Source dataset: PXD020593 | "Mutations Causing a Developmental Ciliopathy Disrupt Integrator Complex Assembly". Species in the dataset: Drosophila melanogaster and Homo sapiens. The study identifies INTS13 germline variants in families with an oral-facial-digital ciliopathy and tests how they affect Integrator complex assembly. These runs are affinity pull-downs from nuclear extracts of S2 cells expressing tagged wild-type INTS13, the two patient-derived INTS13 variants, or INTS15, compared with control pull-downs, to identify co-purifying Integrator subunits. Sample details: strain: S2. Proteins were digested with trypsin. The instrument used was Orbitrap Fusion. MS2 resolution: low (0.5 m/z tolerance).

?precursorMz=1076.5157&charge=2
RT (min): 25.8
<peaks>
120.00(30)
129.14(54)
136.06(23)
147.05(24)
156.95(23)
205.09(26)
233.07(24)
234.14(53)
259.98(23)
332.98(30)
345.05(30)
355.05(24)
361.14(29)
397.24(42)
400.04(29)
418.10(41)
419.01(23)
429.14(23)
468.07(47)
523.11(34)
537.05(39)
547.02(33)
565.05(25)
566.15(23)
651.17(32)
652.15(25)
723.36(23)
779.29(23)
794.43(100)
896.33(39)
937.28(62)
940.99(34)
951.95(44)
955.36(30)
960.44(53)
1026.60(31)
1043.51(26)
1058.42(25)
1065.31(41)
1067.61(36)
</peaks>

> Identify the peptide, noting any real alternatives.
TMQGFPFYDKPMQIAYSK
Match confidence: high
Runners-up: nothing close

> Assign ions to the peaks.
ion	m/z
y(1)	147.05
y(2)	234.14
y(3)	397.24
y(4)	468.07
y(8)	937.28
y(9)	1065.31
y(13)++	794.43
y(15)++	896.33
y(16)++	960.44
b(2)	233.07
b(3)	361.14
b(4)	418.10
b(5)	565.05
y(1)-H2O	129.14
b(4)-H2O	400.04
b(5)-H2O	547.02
b(8)-NH3	955.36
a(2)	205.09
a(3)	332.98
p-H2O++	1067.61
immonium F	120.00
immonium Y	136.06

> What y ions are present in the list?
y1, y2, y3, y4, y8, y9, y13, y15 and y16.

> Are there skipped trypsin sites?
No.

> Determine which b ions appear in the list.
b2, b3, b4 and b5.